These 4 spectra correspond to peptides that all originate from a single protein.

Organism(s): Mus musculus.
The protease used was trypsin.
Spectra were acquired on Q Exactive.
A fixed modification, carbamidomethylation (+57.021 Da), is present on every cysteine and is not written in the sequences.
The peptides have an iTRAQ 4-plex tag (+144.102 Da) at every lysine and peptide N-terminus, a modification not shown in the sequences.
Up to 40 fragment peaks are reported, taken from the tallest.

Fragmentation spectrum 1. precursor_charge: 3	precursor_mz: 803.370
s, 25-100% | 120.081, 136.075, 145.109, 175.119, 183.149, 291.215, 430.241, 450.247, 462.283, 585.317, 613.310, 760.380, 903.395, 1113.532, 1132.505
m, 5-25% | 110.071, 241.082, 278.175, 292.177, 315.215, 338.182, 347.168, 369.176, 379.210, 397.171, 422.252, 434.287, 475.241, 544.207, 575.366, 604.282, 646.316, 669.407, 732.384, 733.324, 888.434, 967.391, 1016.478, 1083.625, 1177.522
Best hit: FSAYFQEDVPISM[+15.9949]EEHYR
Confidence: very high
Annotation:
110.071 immonium H
120.081 immonium F
136.075 immonium Y
145.109 tag ion
175.119 y1
292.177 b1
338.182 y2
379.210 b2
422.252 a3
450.247 b3
475.241 y3
585.317 a4
604.282 y4
613.310 b4
732.384 a5
733.324 y5
760.380 b5
888.434 b6
903.395 y7-CH4SO
967.391 y7
1016.478 y8-CH4SO
1113.532 y9-CH4SO
1132.505 b8
1177.522 y9

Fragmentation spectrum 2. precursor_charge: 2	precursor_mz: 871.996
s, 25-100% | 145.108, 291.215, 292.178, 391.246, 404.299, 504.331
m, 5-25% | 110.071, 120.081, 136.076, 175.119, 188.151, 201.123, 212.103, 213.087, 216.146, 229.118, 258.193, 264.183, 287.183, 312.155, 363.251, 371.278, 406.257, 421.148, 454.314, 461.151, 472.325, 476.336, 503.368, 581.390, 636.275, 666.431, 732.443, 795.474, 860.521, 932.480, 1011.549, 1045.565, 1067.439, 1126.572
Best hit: FVILDTDEYVLK
Confidence: very high
Annotation:
120.081 immonium F
136.076 immonium Y
145.108 tag ion
201.123 internal LD-CO
229.118 internal LD
264.183 a1
291.215 y1
292.178 b1
363.251 a2
391.246 b2
404.299 y2
461.151 internal DTDE
476.336 a3
503.368 y3
504.331 b3
666.431 y4
732.443 b5
795.474 y5
1011.549 y7
1126.572 y8

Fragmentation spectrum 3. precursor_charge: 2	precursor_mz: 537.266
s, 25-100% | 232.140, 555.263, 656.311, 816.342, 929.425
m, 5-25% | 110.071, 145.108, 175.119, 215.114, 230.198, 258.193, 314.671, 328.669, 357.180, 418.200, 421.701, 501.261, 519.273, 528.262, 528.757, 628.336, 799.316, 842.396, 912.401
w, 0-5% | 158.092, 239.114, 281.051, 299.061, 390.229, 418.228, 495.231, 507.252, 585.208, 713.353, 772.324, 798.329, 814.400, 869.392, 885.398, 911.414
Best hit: LCTHGEGR
Confidence: very high
Annotation:
110.071 immonium H
145.108 tag ion
158.092 y1-NH3
175.119 y1
215.114 y2-NH3
230.198 a1
232.140 y2
239.114 internal TH
258.193 b1
328.669 b4²⁺
357.180 b5²⁺
390.229 a2
418.200 y4
418.228 b2
421.701 b6²⁺
501.261 b3-H2O
519.273 b3
528.262 precursor-H2O²⁺
528.757 precursor-NH3²⁺
555.263 y5
656.311 y6
713.353 b5
798.329 y7-H2O
799.316 y7-NH3
814.400 a6
816.342 y7
842.396 b6

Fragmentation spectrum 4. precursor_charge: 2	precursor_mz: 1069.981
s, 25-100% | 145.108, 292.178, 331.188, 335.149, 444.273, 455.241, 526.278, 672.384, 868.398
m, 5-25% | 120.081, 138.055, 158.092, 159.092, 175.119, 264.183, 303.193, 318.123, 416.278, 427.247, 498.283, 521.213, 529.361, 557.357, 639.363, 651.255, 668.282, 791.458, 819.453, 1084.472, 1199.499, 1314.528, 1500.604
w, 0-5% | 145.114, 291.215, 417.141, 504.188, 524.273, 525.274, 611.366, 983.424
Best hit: FYAIWDDTDSLFGECR
Confidence: very high
Annotation:
120.081 immonium F
145.108 tag ion
158.092 y1-NH3
159.092 immonium W
175.119 y1
264.183 a1
292.178 b1
318.123 y2-NH3
335.149 y2
417.141 internal WDD
427.247 a2
455.241 b2
498.283 a3
504.188 y4-NH3
521.213 y4
526.278 b3
611.366 a4
639.363 b4
651.255 y5-NH3
668.282 y5
868.398 y7
983.424 y8
1084.472 y9
1199.499 y10
1314.528 y11
1500.604 y12

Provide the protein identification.
EF-hand domain-containing protein 1 (Efhc1, Q9D9T8).

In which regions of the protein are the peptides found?
FSAYFQEDVPISMEEHYR (99-116), FYAIWDDTDSLFGECR (245-260), FVILDTDEYVLK (503-514), LCTHGEGR (629-636).

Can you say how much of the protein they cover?
54 of 648 residues; coverage 8%.